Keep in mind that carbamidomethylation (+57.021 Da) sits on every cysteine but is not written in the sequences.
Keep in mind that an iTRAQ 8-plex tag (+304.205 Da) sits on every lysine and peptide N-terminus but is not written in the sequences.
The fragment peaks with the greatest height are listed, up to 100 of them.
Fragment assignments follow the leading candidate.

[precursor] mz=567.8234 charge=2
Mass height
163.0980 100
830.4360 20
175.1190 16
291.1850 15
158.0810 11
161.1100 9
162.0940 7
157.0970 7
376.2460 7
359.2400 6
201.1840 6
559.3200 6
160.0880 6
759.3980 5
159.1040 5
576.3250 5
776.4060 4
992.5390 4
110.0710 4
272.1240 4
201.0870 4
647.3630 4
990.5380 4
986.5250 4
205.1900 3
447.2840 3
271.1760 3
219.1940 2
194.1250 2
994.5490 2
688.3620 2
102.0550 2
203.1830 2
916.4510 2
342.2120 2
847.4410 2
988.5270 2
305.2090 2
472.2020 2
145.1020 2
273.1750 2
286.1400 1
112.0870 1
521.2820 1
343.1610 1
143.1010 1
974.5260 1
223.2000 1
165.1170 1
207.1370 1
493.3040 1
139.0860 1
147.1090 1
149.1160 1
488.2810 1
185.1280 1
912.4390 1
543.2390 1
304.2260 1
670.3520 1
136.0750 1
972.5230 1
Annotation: y1 +R (175.1190) | y3 +AL (359.2400) | y4 +E (488.2810) | y5 +A (559.3200) | y6 +E (688.3620) | y7 +A (759.3980) | b1 +A (376.2460) | b2 +A (447.2840) | b3 +E (576.3250) | b4 +A (647.3630) | b5 +E (776.4060) | b6 +A (847.4410) | y2-NH3 (271.1760) | y3-NH3 (342.2120) | y6-H2O (670.3520) | int. AEA (272.1240) | imm(E) (102.0550) | imm(R-NH3) (112.0870) | whole tag (305.2090)
Best candidate: AAEAEALR
Estimated confidence: 99%
PTMs: only the fixed ones | Chemical formula: C41[13C]7H83N14[15N]O16 | Theoretical neutral mass: 1133.6347 Da | Precursor mass error: -2.2 ppm | Matched intensity: 23% | Protein match: Uncharacterized protein (PHATRDRAFT_42911, B7FQ00) | Species: Phaeodactylum tricornutum | Precursor neutral mass: 1133.632 Da | Residues whose order the peaks leave open: none

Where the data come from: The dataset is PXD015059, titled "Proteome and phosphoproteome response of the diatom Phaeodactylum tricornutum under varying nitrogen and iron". The biological source of the sample is Phaeodactylum tricornutum. The peptides come from proteins digested with trypsin. Spectrometer: LTQ Orbitrap Velos.